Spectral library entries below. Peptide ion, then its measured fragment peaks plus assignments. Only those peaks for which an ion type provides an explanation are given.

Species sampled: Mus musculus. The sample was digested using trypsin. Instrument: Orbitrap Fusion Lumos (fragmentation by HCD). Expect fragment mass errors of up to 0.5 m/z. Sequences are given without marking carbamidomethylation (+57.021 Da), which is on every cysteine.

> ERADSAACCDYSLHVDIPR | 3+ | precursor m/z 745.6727
[
110.17 = 10 <H immonium>
136.10 = 20 <Y immonium>
157.15 = 42 <y1-H2O>
175.35 = 19 <y1>
255.14 = 10 <y2-NH3>
272.27 = 21 <y2>
340.19 = 10 <b3-NH3>
385.37 = 29 <y3>
386.40 = 9 <y3 iso1>
472.36 = 16 <b4>
500.36 = 16 <y4>
559.45 = 9 <b5>
607.59 = 100 <y10++>
701.34 = 28 <b7>
718.57 = 11 <y6-H2O>
736.49 = 54 <y6>
]
Estimated probability: 0.98

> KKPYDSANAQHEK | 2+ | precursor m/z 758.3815
[
257.06 = 59 <b2>
276.07 = 11 <y2>
489.18 = 12 <a4>
612.33 = 49 <y5>
613.26 = 16 <y5 iso1>
630.17 = 100 <y11++>
632.23 = 59 <b5>
694.63 = 59 <y12++>
749.66 = 81 <precursor-H2O++>
884.21 = 30 <y8>
1259.51 = 66 <y11>
1387.64 = 15 <y12>
]
Estimated probability: 0.99

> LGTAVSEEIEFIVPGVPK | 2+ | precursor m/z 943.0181
[
120.24 = 4 <F immonium>
147.20 = 4 <y1>
171.26 = 4 <b2>
226.39 = 13 <y2-H2O>
244.26 = 46 <y2 or a3>
254.32 = 8 <b3-H2O>
272.34 = 7 <b3>
325.24 = 12 <b4-H2O or y3-H2O>
343.27 = 13 <b4 or y3>
414.27 = 15 <a5>
424.37 = 9 <b5-H2O>
442.36 = 11 <b5>
497.56 = 100 <y5>
596.46 = 22 <y6>
630.42 = 3 <a7>
709.34 = 10 <y7>
759.40 = 4 <a8>
787.39 = 6 <b8>
856.68 = 5 <y8>
1289.62 = 6 <b12>
1388.92 = 4 <b13>
1443.97 = 4 <y13>
]
Estimated probability: 0.95
Runners-up: LGTAVSEEIEFIVPVGPK [0.05]

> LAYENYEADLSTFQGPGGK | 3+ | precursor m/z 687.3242
[
120.19 = 49 <F immonium>
136.15 = 52 <Y immonium>
157.24 = 17 <a2>
185.18 = 17 <b2>
204.34 = 15 <y2>
358.32 = 28 <y4>
415.38 = 100 <y5>
416.49 = 13 <y5 iso1>
496.47 = 20 <y10++>
543.48 = 42 <y6>
544.58 = 13 <y6 iso1>
591.39 = 19 <b5>
690.27 = 75 <y7>
691.32 = 32 <y7 iso1>
754.48 = 22 <b6>
791.45 = 42 <y8>
]
Estimated probability: 0.99